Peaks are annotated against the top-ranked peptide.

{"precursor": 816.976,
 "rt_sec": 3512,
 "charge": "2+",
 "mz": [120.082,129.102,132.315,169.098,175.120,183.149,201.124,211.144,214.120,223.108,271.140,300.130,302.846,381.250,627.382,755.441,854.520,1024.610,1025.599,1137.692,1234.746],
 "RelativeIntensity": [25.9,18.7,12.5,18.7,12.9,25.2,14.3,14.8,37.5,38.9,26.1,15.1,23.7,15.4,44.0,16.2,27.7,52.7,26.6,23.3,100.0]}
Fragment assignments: 175.120 = y1 +R, 627.382 = y5, 755.441 = y6 +Q, 854.520 = y7 +V, 1024.610 = y9 +GL, 1137.692 = y10 +L, 1234.746 = y11 +P, 214.120 = b2 +VN, 271.140 = b3 +G, 183.149 = int PL-CO, 211.144 = int PL, 300.130 = int NGQ, 381.250 = int PLGL
Candidate sequences:
* VNGQPLGLVQPEILR (99%)
Calculated monoisotopic mass: 1631.9359 Da
Explained intensity: 70%
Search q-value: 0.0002
Observed mass: 1631.937 Da
Order taken from the database: V1-N2, G7-L8, P11-L14

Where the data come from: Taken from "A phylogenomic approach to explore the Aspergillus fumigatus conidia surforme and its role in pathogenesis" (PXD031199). Sample conditions: material: conidial surface peptides (trypsin shaving); medium: potato dextrose agar. Digestion enzyme: trypsin. Measured on Q Exactive HF.